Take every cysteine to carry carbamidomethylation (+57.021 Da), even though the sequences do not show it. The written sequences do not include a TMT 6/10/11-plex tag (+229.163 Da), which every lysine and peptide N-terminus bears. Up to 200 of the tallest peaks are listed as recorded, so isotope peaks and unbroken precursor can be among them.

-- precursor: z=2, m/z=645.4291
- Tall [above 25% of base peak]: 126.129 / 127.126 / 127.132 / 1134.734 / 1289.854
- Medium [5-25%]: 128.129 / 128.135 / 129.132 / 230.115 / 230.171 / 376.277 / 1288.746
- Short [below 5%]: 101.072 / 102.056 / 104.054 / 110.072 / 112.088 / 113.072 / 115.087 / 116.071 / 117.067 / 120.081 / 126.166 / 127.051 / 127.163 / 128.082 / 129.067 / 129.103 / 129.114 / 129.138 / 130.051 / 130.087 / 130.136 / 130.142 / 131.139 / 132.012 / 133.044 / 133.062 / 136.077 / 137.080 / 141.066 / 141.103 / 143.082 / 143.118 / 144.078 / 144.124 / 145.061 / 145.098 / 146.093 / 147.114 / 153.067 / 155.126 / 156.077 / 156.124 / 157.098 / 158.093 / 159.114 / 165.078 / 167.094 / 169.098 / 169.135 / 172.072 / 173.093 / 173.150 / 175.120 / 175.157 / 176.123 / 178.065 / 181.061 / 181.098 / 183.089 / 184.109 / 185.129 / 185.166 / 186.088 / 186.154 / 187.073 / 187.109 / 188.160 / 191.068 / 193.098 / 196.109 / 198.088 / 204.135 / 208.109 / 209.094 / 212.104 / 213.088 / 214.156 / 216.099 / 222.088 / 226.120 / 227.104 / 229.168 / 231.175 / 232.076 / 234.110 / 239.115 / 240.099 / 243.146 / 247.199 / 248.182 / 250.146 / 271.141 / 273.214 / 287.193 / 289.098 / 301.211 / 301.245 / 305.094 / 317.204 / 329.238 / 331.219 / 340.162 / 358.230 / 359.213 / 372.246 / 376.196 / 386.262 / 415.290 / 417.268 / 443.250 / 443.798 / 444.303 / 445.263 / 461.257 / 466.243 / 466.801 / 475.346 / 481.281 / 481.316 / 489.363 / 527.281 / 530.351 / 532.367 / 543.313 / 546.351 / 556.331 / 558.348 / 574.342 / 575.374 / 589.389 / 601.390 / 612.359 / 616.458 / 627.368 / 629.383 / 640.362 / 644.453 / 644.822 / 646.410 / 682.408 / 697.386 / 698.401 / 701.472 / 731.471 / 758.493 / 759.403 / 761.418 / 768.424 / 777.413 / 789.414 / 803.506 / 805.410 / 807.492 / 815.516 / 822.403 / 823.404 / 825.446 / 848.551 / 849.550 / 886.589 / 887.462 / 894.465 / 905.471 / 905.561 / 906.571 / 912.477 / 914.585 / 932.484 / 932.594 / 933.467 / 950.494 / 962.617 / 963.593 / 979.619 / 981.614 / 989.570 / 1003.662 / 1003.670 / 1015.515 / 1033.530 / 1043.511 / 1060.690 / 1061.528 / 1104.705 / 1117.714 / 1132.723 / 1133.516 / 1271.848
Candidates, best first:
* GKGGGVK 60%
Ions assigned: 126.13 (tag reporter), 127.13 (tag reporter), 127.13 (tag reporter), 128.13 (tag reporter), 128.14 (tag reporter), 129.13 (tag reporter), 129.14 (tag reporter), 130.14 (tag reporter), 130.14 (tag reporter), 131.14 (tag reporter), 230.17 (intact tag), 231.18 (intact tag M+1), 287.19 (b1+), 376.28 (y1+), 475.35 (y2+), 532.37 (y3+), 589.39 (y4+), 616.46 (a2+), 629.38 (y5-NH3+), 701.47 (b3+), 758.49 (b4+), 815.52 (b5+), 886.59 (a6+), 914.59 (b6+), 1003.67 (y6+), 1289.85 (parent+)

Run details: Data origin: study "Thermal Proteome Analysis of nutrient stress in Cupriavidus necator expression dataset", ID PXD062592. Sample source (organism): Cupriavidus necator H16. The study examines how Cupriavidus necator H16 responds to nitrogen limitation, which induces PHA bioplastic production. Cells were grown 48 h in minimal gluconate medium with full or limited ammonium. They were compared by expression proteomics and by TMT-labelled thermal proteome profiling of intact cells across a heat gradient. Recorded for this sample: strain: H16; material: cells. Proteins were proteolysed with trypsin. The spectra were recorded on Q Exactive. Fragments with a clear isotope pattern were recalculated as singly charged ions.